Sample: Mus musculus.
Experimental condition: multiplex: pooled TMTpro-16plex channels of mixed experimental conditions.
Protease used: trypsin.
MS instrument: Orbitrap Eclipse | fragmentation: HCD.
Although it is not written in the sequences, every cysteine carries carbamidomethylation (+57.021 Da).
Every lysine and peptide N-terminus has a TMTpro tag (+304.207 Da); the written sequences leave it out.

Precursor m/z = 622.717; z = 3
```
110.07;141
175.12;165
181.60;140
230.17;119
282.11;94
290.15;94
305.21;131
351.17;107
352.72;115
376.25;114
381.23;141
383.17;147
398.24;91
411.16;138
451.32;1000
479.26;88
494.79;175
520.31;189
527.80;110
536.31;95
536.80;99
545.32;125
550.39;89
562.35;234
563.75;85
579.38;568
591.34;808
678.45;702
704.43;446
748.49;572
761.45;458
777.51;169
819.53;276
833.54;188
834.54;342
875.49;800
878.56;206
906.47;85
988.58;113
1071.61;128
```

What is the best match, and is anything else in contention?
SQALGNITVVQK
Estimated probability: 99%

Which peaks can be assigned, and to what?
305.21 is intact tag | 398.24 is LGNI internal | 451.32 is y1 | 520.31 is b2 | 562.35 is y2-NH3 | 579.38 is y2 | 591.34 is b3 | 678.45 is y3 | 704.43 is b4 | 761.45 is b5 | 777.51 is y4 | 875.49 is b6 | 878.56 is y5 | 988.58 is b7 | 1071.61 is b8-H2O